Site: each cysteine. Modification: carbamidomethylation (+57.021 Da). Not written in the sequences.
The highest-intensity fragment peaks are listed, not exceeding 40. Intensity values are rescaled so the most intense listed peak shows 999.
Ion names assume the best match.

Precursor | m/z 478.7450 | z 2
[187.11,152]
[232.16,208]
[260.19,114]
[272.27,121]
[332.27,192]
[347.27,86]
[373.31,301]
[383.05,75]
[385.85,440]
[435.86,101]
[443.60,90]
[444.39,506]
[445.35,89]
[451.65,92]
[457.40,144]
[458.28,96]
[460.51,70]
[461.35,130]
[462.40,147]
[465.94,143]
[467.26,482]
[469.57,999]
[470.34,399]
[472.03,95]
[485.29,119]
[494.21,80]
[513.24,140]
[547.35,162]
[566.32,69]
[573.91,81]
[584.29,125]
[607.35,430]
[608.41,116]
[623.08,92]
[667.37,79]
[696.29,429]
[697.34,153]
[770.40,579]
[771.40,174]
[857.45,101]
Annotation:
| m/z | ion |
|---|---|
| 272.27 | y2 |
| 373.31 | y3 |
| 444.39 | y4 |
| 607.35 | y5 |
| 770.40 | y6 |
| 385.85 | y6++ |
| 857.45 | y7 |
| 187.11 | b2 |
| 513.24 | b4 |
| 584.29 | b5 |
| 332.27 | b3-H2O |
| 566.32 | b5-H2O |
| 667.37 | b6-H2O |
| 485.29 | a4 |
| 469.57 | precursor-H2O++ |
| 445.35 | y4 isotope |
| 608.41 | y5 isotope |
| 771.40 | y6 isotope |
Putative peptide: VSYYATPR, probability 99%
Mods: none; Precursor mass error: -0.9 ppm; Matched intensity: 58%; Bond coverage: 6 of 7; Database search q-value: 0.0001; Observed mass: 955.475 Da; Order not shown by the fragments: P7-R8

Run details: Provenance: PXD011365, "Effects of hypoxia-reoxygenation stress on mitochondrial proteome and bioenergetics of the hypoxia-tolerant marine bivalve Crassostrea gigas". The analysed material came from Magallana gigas. Conditions of this sample: material: gill mitochondria; extract: phosphoprotein-enriched mitochondrial proteins. The proteins had been digested by trypsin. Fragment masses are of low resolution, good to about 0.5 m/z.